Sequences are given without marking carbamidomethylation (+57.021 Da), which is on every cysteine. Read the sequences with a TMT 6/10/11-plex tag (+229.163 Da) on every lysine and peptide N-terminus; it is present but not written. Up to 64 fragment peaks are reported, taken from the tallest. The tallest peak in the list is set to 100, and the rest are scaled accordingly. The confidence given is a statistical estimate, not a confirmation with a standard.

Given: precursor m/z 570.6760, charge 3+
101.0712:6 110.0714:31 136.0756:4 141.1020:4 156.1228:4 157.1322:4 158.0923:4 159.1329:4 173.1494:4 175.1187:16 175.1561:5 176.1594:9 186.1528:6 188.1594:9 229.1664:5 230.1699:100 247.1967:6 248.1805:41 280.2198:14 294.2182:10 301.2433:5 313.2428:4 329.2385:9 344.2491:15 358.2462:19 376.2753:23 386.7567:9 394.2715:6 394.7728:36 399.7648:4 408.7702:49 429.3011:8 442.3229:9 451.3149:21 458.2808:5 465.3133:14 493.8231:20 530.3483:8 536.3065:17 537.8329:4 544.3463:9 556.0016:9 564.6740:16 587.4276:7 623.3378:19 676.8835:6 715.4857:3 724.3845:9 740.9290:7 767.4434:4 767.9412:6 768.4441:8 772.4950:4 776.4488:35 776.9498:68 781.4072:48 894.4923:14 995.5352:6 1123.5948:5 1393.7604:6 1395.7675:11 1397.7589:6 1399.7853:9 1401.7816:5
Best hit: KQTIGTSCK [99%]
Formula: C65[13C]12H135N16[15N]3O21S
Calculated monoisotopic mass: 1709.0114 Da
Precursor mass error: -3.1 ppm
Cleavages seen: 8 of 8
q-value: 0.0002
Protein: Eukaryotic translation initiation factor 5 (EIF5, I3K3D3)
Position in protein: 115-123
Measured neutral mass: 1709.006 Da
Stretches of unproven order: none
Explained peaks:
Imm-Q 101.0712
tag ion 230.1699
b1++ 294.2182
b2++ 358.2462
y1 376.2753
b3-H2O++ 399.7648
b3++ 408.7702
b4++ 465.3133
b5++ 493.8231
y2 536.3065
b6++ 544.3463
precursor-H2O+++ 564.6740
b1 587.4276
y3 623.3378
b2 715.4857
y4 724.3845
y5 781.4072
y6 894.4923
y7 995.5352
y8 1123.5948

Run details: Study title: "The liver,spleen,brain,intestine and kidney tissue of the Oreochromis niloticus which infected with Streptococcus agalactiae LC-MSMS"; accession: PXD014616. Taxon: Oreochromis niloticus niloticus. Sample conditions: fraction: 10. The digest was prepared with trypsin. The spectra come from Q Exactive, and fragmentation was by HCD.